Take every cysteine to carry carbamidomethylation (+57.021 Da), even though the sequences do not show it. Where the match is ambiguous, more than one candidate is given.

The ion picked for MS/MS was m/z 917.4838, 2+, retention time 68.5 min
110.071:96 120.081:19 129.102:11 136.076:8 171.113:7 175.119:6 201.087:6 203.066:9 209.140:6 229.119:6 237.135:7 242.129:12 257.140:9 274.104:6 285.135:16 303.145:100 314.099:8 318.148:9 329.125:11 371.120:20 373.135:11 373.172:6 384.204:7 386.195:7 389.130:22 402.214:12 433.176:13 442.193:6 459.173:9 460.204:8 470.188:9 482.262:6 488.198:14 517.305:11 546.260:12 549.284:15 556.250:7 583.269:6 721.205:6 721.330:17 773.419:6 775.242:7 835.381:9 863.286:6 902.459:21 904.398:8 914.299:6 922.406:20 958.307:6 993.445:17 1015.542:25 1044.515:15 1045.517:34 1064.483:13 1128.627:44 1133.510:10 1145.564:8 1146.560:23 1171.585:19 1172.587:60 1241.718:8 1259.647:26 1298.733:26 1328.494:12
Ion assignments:
175.12,y1
773.42,y7
902.46,y8
1015.54,y9
1128.63,y10
1241.72,y11
1298.73,y12
171.11,b2
373.17,b4
1172.59,b11-H2O
274.10,int. ASD
136.08,immonium Y
Assignment: VASDYGILIEEEGVALR (near certain)
PTMs: none; Calculated mass: 1832.9520 Da; Mass error: +0.6 ppm; Matched intensity: 22%; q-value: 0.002; Measured neutral mass: 1832.953 Da

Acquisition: Digestion was done with trypsin. Data were collected on Orbitrap Exploris 480.